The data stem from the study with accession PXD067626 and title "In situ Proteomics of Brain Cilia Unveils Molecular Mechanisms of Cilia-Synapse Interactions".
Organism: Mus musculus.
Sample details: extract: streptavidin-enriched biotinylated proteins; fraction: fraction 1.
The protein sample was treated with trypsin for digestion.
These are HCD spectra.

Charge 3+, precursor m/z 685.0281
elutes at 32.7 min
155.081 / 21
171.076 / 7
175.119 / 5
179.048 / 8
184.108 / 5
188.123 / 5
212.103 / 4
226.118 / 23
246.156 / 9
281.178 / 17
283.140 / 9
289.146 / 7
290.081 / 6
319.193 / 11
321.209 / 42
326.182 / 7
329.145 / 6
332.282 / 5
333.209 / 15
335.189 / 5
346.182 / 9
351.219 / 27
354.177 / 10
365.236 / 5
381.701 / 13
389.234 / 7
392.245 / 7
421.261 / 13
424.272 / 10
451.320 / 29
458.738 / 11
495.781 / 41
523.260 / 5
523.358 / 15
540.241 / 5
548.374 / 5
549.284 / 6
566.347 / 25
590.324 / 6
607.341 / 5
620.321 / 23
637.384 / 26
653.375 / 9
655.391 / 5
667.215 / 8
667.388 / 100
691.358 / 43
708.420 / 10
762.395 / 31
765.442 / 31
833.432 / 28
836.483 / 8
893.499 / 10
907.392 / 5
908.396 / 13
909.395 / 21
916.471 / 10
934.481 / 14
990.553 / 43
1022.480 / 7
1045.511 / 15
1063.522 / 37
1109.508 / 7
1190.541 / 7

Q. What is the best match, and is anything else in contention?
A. [TMTpro]-DEAAAATEPGAGAADK[TMTpro]
Estimated confidence: 0.99

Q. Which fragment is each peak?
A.
* 990.55 = y8
* 691.36 = b4
* 495.78 = y8 2+
* 1063.52 = b8
* 762.40 = b5
* 765.44 = y5
* 451.32 = y1
* 833.43 = b6
* 637.38 = y3
* 566.35 = y2
* 226.12 = int. PGA
* 620.32 = b3
* 155.08 = int. PG
* 1045.51 = b8-H2O
* 934.48 = b7
* 319.19 = y3 2+
* 893.50 = y7
* 916.47 = b7-H2O
* 354.18 = int. PGAGA
* 708.42 = y4
* 283.14 = int. PGAG
* 836.48 = y6
* 392.25 = a1
* 549.28 = b2